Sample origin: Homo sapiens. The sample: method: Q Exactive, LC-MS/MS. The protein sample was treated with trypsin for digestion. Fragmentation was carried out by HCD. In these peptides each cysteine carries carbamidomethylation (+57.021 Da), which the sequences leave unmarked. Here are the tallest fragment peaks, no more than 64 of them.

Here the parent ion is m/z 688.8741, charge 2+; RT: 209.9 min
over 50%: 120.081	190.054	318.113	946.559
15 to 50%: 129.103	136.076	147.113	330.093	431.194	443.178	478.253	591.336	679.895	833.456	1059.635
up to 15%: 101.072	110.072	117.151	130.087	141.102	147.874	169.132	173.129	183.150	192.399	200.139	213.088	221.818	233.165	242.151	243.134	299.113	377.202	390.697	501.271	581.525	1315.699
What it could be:
  (ac)-M(ox)QLLEIITTEK [99%]
Precursor mass error: +4.9 ppm; Matched intensity: 63%; Source protein: Trifunctional enzyme subunit alpha, mitochondrial (HADHA, P40939); Protein positions: 506-516; Protein's organism: Homo sapiens; Order not shown by the fragments: E5-I6, T9-E10
Labelled peaks: b1 = 190.05; b2 = 318.11; y8 = 946.56; y1 = 147.11; y7 = 833.46; b3 = 431.19; y1-H2O = 129.10; y5 = 591.34; y4 = 478.25; y9 = 1059.64; int(LE) = 243.13; y1-NH3 = 130.09; immonium Q = 101.07; y3 = 377.20; int(QL) = 242.15